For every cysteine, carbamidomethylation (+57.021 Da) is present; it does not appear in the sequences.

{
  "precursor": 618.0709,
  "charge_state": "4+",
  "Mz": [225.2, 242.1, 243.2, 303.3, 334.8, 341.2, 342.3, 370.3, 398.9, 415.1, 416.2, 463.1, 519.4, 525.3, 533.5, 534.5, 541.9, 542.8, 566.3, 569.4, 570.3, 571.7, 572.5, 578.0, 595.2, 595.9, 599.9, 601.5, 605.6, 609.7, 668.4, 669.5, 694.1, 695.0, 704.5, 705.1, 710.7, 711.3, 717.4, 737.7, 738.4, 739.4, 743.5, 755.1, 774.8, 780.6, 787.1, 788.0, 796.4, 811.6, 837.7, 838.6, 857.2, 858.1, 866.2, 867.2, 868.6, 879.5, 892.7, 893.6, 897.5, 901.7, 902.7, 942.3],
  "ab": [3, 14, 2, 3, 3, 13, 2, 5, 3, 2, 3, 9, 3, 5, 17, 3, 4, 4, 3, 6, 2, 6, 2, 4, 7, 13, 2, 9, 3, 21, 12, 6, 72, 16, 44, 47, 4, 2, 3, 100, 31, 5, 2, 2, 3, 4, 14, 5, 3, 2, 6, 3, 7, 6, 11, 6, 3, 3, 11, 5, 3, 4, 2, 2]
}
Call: LQVPMVAGTWPAAWMLPTTDKR [confident]
PTMs: none
Molecular formula: C113H177N29O29S2
Theoretical neutral mass: 2468.2708 Da
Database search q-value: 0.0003
Protein match: GH16 domain-containing protein (CHLRE_02g115950v5, A0A2K3E3A1)
Protein positions: 153-174
Protein's organism: Chlamydomonas reinhardtii
Residues whose order the peaks leave open: L1-Q2, P4-M5, P11-L16, P17-D20, K21-R22
Matched peaks: 694.1 -> y12(2+) | 242.1 -> b2 | 787.1 -> y13(2+) | 341.2 -> b3 | 668.4 -> b6 | 866.2 -> y15(2+) | 892.7 -> y16-H2O(2+) | 463.1 -> y12(3+) | 601.5 -> y16(3+) | 569.4 -> b5 | 837.7 -> y14(2+) | 669.5 -> b6+i | 717.4 -> y6 | 303.3 -> y2 | 225.2 -> b2-NH3 | 879.5 -> b9-H2O | 796.4 -> b8 | 897.5 -> b9 | 570.3 -> b5+i

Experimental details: The sample comes from Chlamydomonas reinhardtii. Experimental condition: run type: fraction series; strain: UTEX 2337 (cell wall-less); material: whole cells; extract: nuclear extract (CelLytic PN kit); method: size exclusion fractionation (BioSep-SEC-s4000), Orbitrap Fusion; fraction: 34. Digested with trypsin. Low-resolution MS/MS; allow 0.5 m/z on fragment masses.